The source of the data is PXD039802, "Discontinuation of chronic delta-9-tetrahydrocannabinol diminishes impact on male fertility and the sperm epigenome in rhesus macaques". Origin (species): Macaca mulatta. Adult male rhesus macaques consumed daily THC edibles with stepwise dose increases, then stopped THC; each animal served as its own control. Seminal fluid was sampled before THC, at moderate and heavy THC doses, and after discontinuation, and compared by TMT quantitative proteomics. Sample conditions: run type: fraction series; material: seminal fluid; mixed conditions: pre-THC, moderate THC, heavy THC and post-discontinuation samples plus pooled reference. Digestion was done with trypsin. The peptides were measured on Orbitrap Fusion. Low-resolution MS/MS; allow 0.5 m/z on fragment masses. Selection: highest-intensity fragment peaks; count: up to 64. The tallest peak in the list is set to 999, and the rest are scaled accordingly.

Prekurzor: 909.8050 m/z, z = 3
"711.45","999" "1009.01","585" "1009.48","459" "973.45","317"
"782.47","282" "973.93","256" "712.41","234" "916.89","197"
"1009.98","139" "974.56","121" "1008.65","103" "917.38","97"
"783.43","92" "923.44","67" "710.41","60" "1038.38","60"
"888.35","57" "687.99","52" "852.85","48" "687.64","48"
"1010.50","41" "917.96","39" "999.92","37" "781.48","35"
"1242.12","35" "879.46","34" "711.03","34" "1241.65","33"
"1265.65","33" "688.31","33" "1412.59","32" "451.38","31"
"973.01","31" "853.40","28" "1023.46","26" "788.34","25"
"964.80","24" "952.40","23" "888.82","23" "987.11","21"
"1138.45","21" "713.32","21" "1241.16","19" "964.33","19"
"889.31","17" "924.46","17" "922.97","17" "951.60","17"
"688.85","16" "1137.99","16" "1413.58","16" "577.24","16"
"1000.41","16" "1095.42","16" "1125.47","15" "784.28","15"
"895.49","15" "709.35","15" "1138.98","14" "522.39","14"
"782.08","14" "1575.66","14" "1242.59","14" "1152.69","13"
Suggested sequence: [TMTpro]-ADAM[Oxidation]TLDGGLM[Oxidation]YEAGLAPYK[TMTpro] (very strong)
Modifications: a TMTpro tag on the N-terminus, oxidation on M4, oxidation on M11 and a TMTpro tag on K20; Chemical formula: C108[13C]14H193N23[15N]4O38S2; Theoretical neutral mass: 2726.3792 Da; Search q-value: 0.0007; Measured neutral mass: 2726.393 Da
Ions assigned:
mz,ion
451.38,y1
711.45,y3
712.41,y3 M+1
782.47,y4
783.43,y4 M+1
852.85,b13++
879.46,b14-H2O++
888.35,b14++
916.89,b15++
923.44,b6
924.46,b6 M+1
952.40,y6
973.45,b16++
999.92,b17-H2O++
1009.01,b17++
1023.46,y7
1038.38,b7
1265.65,b10
1412.59,b11
1413.58,b11 M+1